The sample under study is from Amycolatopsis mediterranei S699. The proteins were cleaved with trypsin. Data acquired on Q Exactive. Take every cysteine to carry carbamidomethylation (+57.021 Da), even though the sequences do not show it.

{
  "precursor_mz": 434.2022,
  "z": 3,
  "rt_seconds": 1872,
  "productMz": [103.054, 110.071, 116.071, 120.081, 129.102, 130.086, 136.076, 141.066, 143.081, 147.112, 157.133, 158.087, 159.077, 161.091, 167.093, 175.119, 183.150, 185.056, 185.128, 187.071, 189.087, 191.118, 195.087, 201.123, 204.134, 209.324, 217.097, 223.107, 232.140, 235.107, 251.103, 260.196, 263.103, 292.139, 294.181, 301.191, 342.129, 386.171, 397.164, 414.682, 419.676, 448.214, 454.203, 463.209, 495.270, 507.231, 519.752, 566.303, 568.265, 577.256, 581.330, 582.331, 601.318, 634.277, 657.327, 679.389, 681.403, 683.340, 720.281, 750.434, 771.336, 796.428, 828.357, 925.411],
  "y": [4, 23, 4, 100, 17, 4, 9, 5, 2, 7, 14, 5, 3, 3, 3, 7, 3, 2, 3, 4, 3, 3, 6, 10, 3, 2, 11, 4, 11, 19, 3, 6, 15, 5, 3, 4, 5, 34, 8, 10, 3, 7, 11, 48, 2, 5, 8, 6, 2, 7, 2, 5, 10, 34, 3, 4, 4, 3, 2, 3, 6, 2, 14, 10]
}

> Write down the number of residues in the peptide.
The peptide is 12 residues long.

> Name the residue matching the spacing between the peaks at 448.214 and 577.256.
The spacing of 129.042 matches glutamate (E), whose residue mass is 129.043.

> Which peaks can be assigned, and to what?
120.081 = Imm-F; 463.209 = y9++; 634.277 = y6; 386.171 = y7++; 110.071 = Imm-H; 235.107 = a2; 263.103 = b2; 828.357 = y8; 232.140 = y2; 454.203 = y9-H2O++; 414.682 = y8++; 925.411 = y9; 519.752 = y10++; 448.214 = y4; 175.119 = y1; 577.256 = y5; 195.087 = int GH; 771.336 = y7; 292.139 = int PGH; 187.071 = int GE; 159.077 = int GE-CO; 167.093 = int GH-CO

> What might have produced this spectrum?
FDLPGHGESEGR
Est. probability: 0.99

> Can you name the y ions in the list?
y1, y2, y4, y5, y6, y7, y8, y9 and y10.

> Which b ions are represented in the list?
b2.